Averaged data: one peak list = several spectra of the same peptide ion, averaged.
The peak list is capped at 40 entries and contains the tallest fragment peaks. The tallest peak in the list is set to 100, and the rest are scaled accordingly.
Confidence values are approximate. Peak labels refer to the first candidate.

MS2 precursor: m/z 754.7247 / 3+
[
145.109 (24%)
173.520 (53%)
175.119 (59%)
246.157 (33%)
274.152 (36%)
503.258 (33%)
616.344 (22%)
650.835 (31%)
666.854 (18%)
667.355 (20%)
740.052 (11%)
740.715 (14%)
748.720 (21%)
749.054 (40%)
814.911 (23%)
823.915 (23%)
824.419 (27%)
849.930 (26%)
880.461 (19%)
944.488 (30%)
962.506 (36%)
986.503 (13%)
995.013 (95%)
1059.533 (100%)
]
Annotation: whole tag 145.109, y1 175.119, a1 246.157, b1 274.152, b4 503.258, b5 616.344, b11 2+ 650.835, y11 2+ 666.854, y11 2+ isotope 667.355, prec-H2O 3+ 748.720, prec-NH3 3+ 749.054, y14-H2O 2+ 814.911, y14 2+ 823.915, y14 2+ isotope 824.419, b15 2+ 849.930, y15 2+ 880.461, y17 2+ 944.488, y8 962.506, y18-NH3 2+ 986.503, y18 2+ 995.013
Suggested sequence: (itraq4)-ETGAIGQERVDNVNAFIER
Conf.: 90%
Mods: an iTRAQ 4-plex tag on the N-terminus; Stretches of unproven order: G3-A4, G6-E8, R9-D11, N12-A15, F16-E18

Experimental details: The sample was prepared from Plasmodium falciparum. Ion dissociation was performed by HCD.